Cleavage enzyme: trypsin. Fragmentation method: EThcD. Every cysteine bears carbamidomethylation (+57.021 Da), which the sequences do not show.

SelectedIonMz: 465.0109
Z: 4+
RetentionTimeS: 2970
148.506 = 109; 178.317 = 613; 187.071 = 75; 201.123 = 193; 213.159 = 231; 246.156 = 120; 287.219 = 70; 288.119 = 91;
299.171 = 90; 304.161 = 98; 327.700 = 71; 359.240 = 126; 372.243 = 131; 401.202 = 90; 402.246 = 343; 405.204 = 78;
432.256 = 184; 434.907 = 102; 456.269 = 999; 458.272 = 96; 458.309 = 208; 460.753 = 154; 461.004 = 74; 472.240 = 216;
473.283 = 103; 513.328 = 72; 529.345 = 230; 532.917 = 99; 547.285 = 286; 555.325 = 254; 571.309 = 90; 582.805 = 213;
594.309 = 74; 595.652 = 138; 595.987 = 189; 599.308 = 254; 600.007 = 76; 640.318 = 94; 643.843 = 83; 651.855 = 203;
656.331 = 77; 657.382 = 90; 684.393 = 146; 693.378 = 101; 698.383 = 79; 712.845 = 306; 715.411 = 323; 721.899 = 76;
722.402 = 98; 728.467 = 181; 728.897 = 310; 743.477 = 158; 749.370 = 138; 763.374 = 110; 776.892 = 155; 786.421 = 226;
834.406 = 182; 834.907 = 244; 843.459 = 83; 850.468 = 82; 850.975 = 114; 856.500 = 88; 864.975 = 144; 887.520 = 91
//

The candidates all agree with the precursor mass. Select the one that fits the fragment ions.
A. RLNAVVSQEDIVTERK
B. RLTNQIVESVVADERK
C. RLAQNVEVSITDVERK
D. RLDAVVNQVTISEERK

Option D, RLDAVVNQVTISEERK. Matching the b, y, c and z ions to the spectrum gives 5 for A, 6 for B, 5 for C and 15 for D.

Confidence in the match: 0.99
Assigned peaks:
c2	287.219
b6^2	327.700
c3	402.246
y3	432.256
y11^3	434.907
precursor-NH3^4	460.753
precursor-NH3^4 isotope	461.004
c4	473.283
b5	555.325
z10^2	594.309
z11^2	643.843
y11^2	651.855
c12^2	657.382
z12^2	693.378
c13^2	721.899
c13^2 isotope	722.402
z13^2	728.897
c14^2	786.421